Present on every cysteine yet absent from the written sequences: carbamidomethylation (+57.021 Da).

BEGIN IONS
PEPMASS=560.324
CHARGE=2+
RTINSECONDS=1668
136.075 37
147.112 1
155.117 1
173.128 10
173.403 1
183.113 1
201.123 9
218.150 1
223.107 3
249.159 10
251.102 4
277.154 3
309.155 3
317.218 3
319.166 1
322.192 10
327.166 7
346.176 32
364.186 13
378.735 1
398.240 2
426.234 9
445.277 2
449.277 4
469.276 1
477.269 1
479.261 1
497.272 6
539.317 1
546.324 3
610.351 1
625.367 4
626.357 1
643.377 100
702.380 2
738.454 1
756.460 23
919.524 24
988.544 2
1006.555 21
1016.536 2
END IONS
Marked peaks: 147.112: y1 | 218.150: y2 | 317.218: y3 | 445.277: y4 | 546.324: y5 | 643.377: y6 | 322.192: y6^2 | 756.460: y7 | 378.735: y7^2 | 919.524: y8 | 1006.555: y9 | 201.123: b2 | 364.186: b3 | 477.269: b4 | 625.367: y6-H2O | 626.357: y6-NH3 | 738.454: y7-H2O | 988.544: y9-H2O | 183.113: b2-H2O | 346.176: b3-H2O | 173.128: a2 | 449.277: a4 | 223.107: int. SY-CO | 249.159: int. YL-CO | 251.102: int. SY | 277.154: int. YL | 309.155: int. PTQ-H2O | 327.166: int. PTQ | 426.234: int. PTQV | 497.272: int. PTQVA | 136.075: Imm-Y
Putative peptide: LSYLPTQVAK (prob. 0.99)
Molecular formula: C52H86N12O15
Theoretical neutral mass: 1118.6336 Da
Share of listed intensity explained: 96%
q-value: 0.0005
Source protein: Pseudomonalisin (pcp4, A0A0D8FTV2)
Protein positions: 130-139
Precursor neutral mass: 1118.633 Da
Peptide ends: one end was not made by the enzyme

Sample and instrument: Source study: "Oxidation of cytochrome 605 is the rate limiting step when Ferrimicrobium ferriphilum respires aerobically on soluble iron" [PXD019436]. Taxonomy: Ferrimicrobium acidiphilum DSM 19497. The protein sample was treated with trypsin for digestion. Which instrument and fragmentation? Orbitrap Fusion and HCD.